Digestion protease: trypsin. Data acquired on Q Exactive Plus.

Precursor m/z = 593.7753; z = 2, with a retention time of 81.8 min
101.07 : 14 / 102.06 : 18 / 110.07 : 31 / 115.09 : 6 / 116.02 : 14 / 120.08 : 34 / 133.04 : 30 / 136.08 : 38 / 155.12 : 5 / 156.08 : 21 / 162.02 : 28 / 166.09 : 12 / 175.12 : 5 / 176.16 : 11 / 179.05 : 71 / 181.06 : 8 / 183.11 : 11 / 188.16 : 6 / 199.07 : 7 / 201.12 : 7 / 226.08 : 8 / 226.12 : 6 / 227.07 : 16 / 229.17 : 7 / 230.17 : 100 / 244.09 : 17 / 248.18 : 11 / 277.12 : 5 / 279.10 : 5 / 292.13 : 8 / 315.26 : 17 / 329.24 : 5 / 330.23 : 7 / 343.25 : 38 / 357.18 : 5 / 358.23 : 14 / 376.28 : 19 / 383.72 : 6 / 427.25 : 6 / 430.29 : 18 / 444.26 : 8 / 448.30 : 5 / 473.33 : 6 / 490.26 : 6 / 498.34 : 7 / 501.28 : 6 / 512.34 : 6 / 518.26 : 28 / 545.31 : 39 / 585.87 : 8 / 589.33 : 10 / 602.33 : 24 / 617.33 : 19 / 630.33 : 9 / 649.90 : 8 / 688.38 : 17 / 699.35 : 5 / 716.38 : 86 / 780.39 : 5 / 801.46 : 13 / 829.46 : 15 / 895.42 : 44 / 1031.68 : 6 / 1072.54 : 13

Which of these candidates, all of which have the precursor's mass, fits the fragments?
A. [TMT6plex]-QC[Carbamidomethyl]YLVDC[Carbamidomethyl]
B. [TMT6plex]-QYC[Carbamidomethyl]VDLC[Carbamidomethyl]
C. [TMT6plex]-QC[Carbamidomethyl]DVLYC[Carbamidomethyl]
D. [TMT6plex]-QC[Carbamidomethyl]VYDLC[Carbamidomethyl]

Result: D, [TMT6plex]-QC[Carbamidomethyl]VYDLC[Carbamidomethyl]. Matched b and y fragment ions: 3 for A, 5 for B, 3 for C and 7 for D.

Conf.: confident, 98%
Peak annotations:
| m/z | ion |
|---|---|
| 179.05 | y1 |
| 292.13 | y2 |
| 358.23 | b1 |
| 518.26 | b2 |
| 617.33 | b3 |
| 780.39 | b4 |
| 895.42 | b5 |
| 330.23 | a1 |
| 490.26 | a2 |
| 589.33 | a3 |
| 101.07 | immonium Q |
| 133.04 | immonium C(cam) |
| 136.08 | immonium Y |
| 230.17 | whole tag |